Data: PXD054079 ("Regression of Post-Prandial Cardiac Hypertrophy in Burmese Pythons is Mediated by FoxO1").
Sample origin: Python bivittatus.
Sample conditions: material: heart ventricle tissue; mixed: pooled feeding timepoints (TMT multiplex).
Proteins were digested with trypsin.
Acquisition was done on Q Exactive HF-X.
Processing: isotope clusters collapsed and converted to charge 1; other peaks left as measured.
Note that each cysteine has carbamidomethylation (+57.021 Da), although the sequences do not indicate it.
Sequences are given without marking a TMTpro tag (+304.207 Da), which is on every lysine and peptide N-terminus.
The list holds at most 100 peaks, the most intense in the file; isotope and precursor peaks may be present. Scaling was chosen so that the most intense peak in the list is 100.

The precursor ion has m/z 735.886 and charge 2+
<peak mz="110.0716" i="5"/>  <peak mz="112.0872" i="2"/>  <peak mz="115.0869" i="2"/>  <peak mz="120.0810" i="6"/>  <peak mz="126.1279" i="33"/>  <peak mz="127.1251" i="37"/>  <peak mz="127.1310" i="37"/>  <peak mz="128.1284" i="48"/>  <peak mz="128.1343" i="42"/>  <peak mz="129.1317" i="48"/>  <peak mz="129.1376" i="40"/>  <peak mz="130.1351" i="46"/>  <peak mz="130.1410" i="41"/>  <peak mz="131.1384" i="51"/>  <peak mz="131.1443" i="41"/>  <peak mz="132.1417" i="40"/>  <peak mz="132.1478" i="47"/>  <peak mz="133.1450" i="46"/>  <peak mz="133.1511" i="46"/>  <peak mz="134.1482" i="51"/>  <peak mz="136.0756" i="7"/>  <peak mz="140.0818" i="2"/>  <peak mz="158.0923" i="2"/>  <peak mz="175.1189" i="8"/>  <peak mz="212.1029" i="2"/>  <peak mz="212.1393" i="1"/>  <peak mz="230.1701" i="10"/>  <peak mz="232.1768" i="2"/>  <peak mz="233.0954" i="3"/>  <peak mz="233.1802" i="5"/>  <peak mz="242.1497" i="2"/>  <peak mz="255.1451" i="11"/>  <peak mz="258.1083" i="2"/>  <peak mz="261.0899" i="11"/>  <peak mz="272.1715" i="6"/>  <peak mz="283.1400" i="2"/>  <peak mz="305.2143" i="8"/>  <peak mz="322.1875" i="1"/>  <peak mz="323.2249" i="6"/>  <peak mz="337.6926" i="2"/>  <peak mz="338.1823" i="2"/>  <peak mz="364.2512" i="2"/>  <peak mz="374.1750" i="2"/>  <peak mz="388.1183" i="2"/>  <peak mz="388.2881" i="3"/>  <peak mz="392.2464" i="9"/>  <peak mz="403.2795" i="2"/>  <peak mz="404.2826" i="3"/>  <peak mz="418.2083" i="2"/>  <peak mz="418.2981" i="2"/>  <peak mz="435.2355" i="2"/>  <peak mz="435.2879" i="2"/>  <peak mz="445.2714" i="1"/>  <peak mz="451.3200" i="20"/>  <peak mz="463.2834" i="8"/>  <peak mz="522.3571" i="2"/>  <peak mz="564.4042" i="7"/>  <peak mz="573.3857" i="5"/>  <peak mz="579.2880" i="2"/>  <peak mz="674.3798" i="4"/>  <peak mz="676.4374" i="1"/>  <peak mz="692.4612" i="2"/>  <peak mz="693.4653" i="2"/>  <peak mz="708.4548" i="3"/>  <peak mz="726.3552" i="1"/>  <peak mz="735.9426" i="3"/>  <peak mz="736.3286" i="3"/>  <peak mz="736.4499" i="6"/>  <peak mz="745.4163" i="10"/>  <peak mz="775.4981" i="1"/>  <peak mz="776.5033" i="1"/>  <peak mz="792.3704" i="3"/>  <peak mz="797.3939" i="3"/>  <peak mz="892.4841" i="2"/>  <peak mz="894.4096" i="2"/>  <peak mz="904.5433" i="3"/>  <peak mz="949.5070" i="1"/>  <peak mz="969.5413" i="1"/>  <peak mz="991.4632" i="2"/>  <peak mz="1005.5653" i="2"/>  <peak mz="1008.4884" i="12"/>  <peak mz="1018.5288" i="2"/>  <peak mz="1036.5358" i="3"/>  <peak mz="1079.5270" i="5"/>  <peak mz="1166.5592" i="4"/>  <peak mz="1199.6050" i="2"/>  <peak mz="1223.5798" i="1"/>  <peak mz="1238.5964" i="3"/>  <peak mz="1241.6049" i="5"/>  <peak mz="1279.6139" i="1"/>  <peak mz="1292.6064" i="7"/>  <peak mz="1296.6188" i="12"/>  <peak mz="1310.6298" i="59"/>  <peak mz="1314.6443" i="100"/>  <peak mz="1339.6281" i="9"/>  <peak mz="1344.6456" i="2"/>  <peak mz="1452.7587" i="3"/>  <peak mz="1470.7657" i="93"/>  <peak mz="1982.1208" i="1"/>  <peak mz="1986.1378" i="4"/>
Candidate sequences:
  SAPNAFGSYPR, confident, 99%
Modified residues: only the fixed ones; Elemental formula: C60[13C]7H100N16[15N]2O19; Protein's organism: Python bivittatus; Neutral mass: 1469.757 Da; Residues whose order the peaks leave open: P3-N4
Fragment ions: 112.0872 (immonium R-NH3), 120.0810 (immonium F), 126.1279 (tag reporter), 127.1251 (tag reporter), 127.1310 (tag reporter), 128.1284 (tag reporter), 128.1343 (tag reporter), 129.1317 (tag reporter), 129.1376 (tag reporter), 130.1351 (tag reporter), 130.1410 (tag reporter), 131.1384 (tag reporter), 131.1443 (tag reporter), 132.1417 (tag reporter), 132.1478 (tag reporter), 133.1450 (tag reporter), 133.1511 (tag reporter), 134.1482 (tag reporter), 136.0756 (immonium Y), 158.0923 (y1-NH3), 175.1189 (y1), 255.1451 (y2-NH3), 272.1715 (y2), 283.1400 (APN internal), 305.2143 (tag ion), 364.2512 (a1), 392.2464 (b1), 418.2083 (y3-NH3), 435.2355 (y3), 435.2879 (a2), 445.2714 (b2-H2O), 463.2834 (b2), 579.2880 (y5), 674.3798 (b4), 726.3552 (y6), 745.4163 (b5), 797.3939 (y7), 892.4841 (b6), 894.4096 (y8-NH3), 949.5070 (b7), 991.4632 (y9-NH3), 1008.4884 (y9), 1018.5288 (b8-H2O), 1036.5358 (b8), 1079.5270 (y10), 1199.6050 (b9), 1470.7657 (precursor)